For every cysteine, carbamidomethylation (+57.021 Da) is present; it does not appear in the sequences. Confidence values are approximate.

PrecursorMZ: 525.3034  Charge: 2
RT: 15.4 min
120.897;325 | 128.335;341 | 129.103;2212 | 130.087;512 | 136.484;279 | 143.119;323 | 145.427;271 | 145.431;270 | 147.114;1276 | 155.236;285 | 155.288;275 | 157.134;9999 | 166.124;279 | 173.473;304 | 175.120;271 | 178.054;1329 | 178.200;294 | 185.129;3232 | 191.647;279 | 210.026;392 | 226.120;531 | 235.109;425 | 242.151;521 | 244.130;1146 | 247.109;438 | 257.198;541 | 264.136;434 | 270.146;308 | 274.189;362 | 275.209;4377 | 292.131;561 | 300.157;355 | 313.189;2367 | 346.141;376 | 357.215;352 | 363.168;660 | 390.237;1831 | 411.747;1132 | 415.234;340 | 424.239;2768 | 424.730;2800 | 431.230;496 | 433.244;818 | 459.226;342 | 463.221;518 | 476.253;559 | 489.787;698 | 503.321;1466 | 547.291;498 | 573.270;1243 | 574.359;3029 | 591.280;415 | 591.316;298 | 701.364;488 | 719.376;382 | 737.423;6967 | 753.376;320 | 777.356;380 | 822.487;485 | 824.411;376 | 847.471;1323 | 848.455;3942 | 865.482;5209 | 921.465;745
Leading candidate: AIQYAIDKK
Conf.: almost certain
Formula: C48H80N12O14
Monoisotopic mass: 1048.5917 Da
Precursor error: +0.5 ppm
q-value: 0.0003
Taxon: Kuenenia stuttgartiensis
Residues whose order the peaks leave open: none
Peak identities: 157.134 -> a2 | 737.423 -> y6 | 865.482 -> y7 | 275.209 -> y2 | 848.455 -> y7-NH3 | 185.129 -> b2 | 574.359 -> y5 | 424.730 -> y7-NH3(2+) | 424.239 -> y7-H2O(2+) | 313.189 -> b3 | 129.103 -> y1-H2O | 390.237 -> y3 | 503.321 -> y4 | 847.471 -> y7-H2O | 147.114 -> y1 | 244.130 -> int(DK) | 433.244 -> y7(2+) | 489.787 -> y8(2+) | 363.168 -> int(QYA) | 292.131 -> int(QY) | 476.253 -> b4 | 257.198 -> y2-H2O | 242.151 -> int(IQ) | 463.221 -> int(YAID) | 130.087 -> y1-NH3 | 547.291 -> b5 | 264.136 -> int(QY-CO) | 235.109 -> int(YA) | 300.157 -> int(AID) | 357.215 -> int(IDK) | 459.226 -> b4-NH3

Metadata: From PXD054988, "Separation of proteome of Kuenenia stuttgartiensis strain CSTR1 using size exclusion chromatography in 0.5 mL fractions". Organism(s): Candidatus Kuenenia stuttgartensis. Experimental condition: run type: fraction series; strain: CSTR1; material: cell extract; extract: size exclusion fraction F3 (0.5 mL); fraction: F3. The digesting enzyme was trypsin. The instrument was Orbitrap Fusion, and the fragmentation method was HCD.